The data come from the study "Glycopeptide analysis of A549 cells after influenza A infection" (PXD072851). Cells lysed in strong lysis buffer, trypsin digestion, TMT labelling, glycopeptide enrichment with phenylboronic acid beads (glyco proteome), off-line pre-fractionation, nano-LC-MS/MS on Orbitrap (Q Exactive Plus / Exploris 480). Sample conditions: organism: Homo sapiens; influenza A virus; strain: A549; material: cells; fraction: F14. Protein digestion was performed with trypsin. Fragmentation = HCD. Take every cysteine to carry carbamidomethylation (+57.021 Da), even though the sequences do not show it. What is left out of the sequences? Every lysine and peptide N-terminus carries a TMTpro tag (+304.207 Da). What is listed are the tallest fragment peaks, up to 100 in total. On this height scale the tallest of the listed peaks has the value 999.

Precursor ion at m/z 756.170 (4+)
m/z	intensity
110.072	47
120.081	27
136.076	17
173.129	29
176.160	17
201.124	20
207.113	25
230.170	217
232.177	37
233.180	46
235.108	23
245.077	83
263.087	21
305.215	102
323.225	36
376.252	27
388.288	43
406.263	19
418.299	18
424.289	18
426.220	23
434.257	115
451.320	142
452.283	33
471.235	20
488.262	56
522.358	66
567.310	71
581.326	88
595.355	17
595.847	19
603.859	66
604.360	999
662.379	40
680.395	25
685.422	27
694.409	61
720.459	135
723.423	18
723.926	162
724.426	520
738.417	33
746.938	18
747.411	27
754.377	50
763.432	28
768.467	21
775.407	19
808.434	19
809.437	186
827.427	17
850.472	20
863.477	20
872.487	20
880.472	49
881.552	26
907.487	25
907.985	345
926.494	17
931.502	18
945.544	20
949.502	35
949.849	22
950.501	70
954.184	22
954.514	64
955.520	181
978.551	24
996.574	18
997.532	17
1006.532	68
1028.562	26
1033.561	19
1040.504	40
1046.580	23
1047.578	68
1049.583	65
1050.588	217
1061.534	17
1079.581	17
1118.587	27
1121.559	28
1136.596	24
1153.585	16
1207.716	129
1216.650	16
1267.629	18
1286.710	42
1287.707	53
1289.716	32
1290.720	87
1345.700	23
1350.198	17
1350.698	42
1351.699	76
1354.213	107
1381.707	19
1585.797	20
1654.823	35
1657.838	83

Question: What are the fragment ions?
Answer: 604.360 [y_8++], 907.985 [b_10++], 809.437 [b_4], 451.320 [y_1], 720.459 [y_4], 1207.716 [y_8], 434.257 [b_1], 305.215 [cleaved tag], 581.326 [b_2], 522.358 [y_2], 694.409 [b_3], 488.262 [PSFR internal], 880.472 [b_5], 662.379 [NKD internal], 1040.504 [b_6], 738.417 [y_14+++], 120.081 [imm(F)], 863.477 [y_17+++], 850.472 [b_9++], 406.263 [a_1], 595.847 [y_8-NH3++], 1267.629 [b_8], 595.355 [y_8-H2O++], 1153.585 [b_7]

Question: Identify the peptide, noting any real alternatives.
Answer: EFIDACLNKDPSFRPTAK
Match probability: 99%
Other possibilities: none found

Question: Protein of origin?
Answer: Serine/threonine-protein kinase 26 (STK26, Q9P289, Homo sapiens), residues 249 to 266.